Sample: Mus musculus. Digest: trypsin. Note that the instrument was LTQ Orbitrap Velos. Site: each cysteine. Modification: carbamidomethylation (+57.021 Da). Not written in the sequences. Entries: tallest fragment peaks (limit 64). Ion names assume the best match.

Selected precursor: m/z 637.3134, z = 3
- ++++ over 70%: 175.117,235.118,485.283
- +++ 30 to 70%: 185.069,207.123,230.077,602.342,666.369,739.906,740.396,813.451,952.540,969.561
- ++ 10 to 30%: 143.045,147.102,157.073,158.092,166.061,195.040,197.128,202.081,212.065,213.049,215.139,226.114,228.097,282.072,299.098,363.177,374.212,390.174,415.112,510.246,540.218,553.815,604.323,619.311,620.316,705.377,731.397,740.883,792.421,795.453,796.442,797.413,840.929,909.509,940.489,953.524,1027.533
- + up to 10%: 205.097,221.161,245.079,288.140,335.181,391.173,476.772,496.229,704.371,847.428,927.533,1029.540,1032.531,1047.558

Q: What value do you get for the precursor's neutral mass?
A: Taking the proton mass 1.00728 off the m/z and then multiplying by 3 gives 1908.918 Da.

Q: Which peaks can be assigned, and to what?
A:
ion	m/z
y1-NH3	158.092
y1	175.117
a2	202.081
FG internal	205.097
PH-CO internal	207.123
b2-H2O	212.065
b2-NH3	213.049
b2	230.077
PH internal	235.118
b3-H2O	299.098
HPQ internal	363.177
b4-NH3	415.112
y8-NH3 2+	476.772
y8 2+	485.283
y9 2+	553.815
y10 2+	602.342
y12 2+	666.369
y13-NH3 2+	731.397
y13 2+	739.906
y14 2+	797.413
y15 2+	840.929
y8-NH3	952.540
y8	969.561

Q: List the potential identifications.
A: DNSDFGAPHPQVQSVRR
Estimated probability: 99%
Other contenders: none found